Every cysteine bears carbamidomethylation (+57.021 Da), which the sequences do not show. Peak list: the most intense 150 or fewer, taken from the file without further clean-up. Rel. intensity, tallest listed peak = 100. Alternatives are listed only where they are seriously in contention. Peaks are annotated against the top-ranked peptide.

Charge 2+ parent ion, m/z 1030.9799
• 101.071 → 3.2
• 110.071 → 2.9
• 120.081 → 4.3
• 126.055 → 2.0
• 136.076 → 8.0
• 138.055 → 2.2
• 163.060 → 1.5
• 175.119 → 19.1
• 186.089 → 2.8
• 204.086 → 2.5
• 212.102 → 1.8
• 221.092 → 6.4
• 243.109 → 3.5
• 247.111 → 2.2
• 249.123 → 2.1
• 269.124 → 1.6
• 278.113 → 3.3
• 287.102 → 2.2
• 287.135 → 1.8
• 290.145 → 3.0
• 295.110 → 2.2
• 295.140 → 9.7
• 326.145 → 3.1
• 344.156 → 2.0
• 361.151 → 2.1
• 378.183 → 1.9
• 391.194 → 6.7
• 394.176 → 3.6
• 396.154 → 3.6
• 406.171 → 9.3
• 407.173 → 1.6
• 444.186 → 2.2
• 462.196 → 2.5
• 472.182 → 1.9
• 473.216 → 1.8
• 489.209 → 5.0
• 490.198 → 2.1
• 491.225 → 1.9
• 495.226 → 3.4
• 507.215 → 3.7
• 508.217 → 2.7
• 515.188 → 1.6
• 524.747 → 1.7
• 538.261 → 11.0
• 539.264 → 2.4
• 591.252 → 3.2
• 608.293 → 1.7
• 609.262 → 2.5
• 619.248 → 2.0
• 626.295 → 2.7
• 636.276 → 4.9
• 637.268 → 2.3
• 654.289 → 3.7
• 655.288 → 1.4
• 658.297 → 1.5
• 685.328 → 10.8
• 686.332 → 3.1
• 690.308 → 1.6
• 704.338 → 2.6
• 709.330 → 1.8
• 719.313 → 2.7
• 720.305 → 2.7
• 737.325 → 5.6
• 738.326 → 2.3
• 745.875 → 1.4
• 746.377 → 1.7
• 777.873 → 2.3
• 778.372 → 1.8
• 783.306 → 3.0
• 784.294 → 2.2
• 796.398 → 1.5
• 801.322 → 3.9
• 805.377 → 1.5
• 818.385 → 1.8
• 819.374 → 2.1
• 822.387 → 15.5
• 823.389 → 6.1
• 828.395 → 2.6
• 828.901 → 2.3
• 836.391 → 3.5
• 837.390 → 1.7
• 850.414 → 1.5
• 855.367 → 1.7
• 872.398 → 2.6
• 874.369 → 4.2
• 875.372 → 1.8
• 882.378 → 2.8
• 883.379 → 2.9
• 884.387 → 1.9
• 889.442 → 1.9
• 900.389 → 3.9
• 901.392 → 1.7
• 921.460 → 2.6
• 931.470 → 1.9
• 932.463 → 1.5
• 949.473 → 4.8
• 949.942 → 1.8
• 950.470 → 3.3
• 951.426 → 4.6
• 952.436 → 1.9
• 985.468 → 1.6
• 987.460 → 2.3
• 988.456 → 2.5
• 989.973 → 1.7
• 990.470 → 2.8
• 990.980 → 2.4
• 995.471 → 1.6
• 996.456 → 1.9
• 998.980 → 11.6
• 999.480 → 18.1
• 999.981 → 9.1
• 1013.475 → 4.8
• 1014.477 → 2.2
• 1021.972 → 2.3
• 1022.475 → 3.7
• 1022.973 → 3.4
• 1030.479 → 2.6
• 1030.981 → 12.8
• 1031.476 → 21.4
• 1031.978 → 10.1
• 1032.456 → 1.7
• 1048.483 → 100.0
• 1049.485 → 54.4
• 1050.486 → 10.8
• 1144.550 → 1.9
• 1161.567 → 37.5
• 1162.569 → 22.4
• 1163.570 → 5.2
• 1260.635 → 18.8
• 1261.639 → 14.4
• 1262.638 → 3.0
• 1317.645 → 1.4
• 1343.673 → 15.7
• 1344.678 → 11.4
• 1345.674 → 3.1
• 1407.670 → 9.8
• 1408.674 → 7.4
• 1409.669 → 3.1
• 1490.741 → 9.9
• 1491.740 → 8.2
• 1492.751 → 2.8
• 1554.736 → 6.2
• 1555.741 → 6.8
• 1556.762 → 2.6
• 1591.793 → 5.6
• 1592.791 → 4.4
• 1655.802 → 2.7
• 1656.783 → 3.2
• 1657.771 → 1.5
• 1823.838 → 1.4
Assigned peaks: 101.071 imm Q, 110.071 imm H, 120.081 imm F, 136.076 imm Y, 175.119 y1, 186.089 int(GQ), 221.092 b2, 243.109 int(GGQ), 247.111 int(M[+15.9949]V), 249.123 int(TF), 269.124 int(GQT-H2O), 278.113 b3, 287.135 int(GQT), 290.145 y2, 295.110 int(FM[+15.9949]), 344.156 int(GGQT), 391.194 y3, 394.176 int(FM[+15.9949]V), 406.171 b4, 407.173 b4 iso1, 489.209 b5-H2O, 495.226 int(TFM[+15.9949]V), 507.215 b5, 524.747 y8++, 538.261 y4, 539.264 y4 iso1, 626.295 a6, 636.276 b6-H2O, 654.289 b6, 655.288 b6 iso1, 658.297 int(PEHFF), 685.328 y5, 686.332 y5 iso1, 704.338 y11++, 737.325 b7-CH4SO, 738.326 b7-CH4SO iso1, 745.875 y12-CH4SO++, 746.377 y12-CH4SO++ iso1, 777.873 y12++, 778.372 y12++ iso1, 783.306 b7-H2O, 784.294 b7-NH3, 796.398 y13-CH4SO++, 801.322 b7, 822.387 y6, 823.389 y6 iso1, 828.395 y13++, 828.901 y13++ iso1, 836.391 b8-CH4SO, 837.390 b8-CH4SO iso1, 872.398 a8, 882.378 b8-H2O, 883.379 b8-H2O iso1, 884.387 b8-H2O iso2, 900.389 b8, 901.392 b8 iso1, 949.473 b9-CH4SO, 950.470 b9-CH4SO iso1, 951.426 y7, 952.436 y7 iso1, 995.471 b9-H2O, 996.456 b9-NH3, 998.980 p-CH4SO++, 999.480 p-CH4SO++ iso1, 999.981 p-CH4SO++ iso2, 1013.475 b9, 1014.477 b9 iso1, 1021.972 p-H2O++, 1022.475 p-H2O++ iso1, 1022.973 p-H2O++ iso2, 1030.981 p++, 1031.476 p++ iso1, 1031.978 p++ iso2, 1048.483 y8, 1049.485 y8 iso1, 1050.486 y8 iso2, 1144.550 y9-NH3, 1161.567 y9, 1162.569 y9 iso1, 1163.570 y9 iso2, 1260.635 y10, 1261.639 y10 iso1, 1262.638 y10 iso2, 1343.673 y11-CH4SO, 1344.678 y11-CH4SO iso1, 1345.674 y11-CH4SO iso2, 1407.670 y11, 1408.674 y11 iso1, 1409.669 y11 iso2, 1490.741 y12-CH4SO, 1491.740 y12-CH4SO iso1, 1492.751 y12-CH4SO iso2, 1554.736 y12, 1555.741 y12 iso1, 1591.793 y13-CH4SO, 1592.791 y13-CH4SO iso1
Match: YGGQTFM[+15.9949]VLPEHFFTDR
Conf.: 99%
Lower-ranked matches: none
Molecular formula: C95H133N23O27S | Mass error: -0.5 ppm | Explained intensity: 85% | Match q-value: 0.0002 | Observed mass: 2059.945 Da | Order taken from the database: Y1-G2

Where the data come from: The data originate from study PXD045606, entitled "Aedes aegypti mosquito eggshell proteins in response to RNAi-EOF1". Sample origin: Aedes aegypti aegypti. Aedes aegypti females were injected with dsRNA against eggshell organizing factor 1 (EOF1) or a firefly luciferase control, then blood fed. Eggshells from mature follicles were isolated and their proteins compared by proteomics to find proteins changed by EOF1 knockdown. Enzyme: trypsin. The mass spectrometer was Q Exactive Plus.